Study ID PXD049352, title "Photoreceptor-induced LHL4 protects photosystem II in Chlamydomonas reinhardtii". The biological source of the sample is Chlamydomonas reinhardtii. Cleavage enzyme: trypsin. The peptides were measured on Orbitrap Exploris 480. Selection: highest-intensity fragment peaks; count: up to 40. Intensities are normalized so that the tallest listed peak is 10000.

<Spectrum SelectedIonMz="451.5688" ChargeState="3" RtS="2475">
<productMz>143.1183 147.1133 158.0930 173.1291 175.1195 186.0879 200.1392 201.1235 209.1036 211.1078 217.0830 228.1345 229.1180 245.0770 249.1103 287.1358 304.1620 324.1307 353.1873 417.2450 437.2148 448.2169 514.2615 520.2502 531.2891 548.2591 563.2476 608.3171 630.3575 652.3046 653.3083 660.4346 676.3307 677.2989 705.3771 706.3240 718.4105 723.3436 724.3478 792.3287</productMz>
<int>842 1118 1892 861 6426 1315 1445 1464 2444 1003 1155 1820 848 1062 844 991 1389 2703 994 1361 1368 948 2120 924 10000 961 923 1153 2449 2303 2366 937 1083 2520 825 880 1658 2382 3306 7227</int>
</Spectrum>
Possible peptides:
- AHDITNAVNLER (99%)
Chemical formula: C56H93N19O20; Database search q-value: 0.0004; Taxon: Chlamydomonas reinhardtii; Neutral mass: 1351.685 Da; Order not fixed by the main ion series: A1-H2, T5-N6
Annotation: [(531.2891, "y(4)"), (175.1195, "y(1)"), (324.1307, "b(3)"), (630.3575, "y(5)"), (209.1036, "b(2)"), (723.3436, "b(7)"), (652.3046, "b(6)"), (514.2615, "y(4)-NH3"), (158.0930, "y(1)-NH3"), (228.1345, "int(NL)"), (201.1235, "int(DI-CO)"), (200.1392, "int(NL-CO)"), (304.1620, "y(2)"), (437.2148, "b(4)"), (417.2450, "y(3)"), (186.0879, "int(NA)"), (287.1358, "y(2)-NH3"), (520.2502, "b(5)-H2O"), (229.1180, "int(DI)")]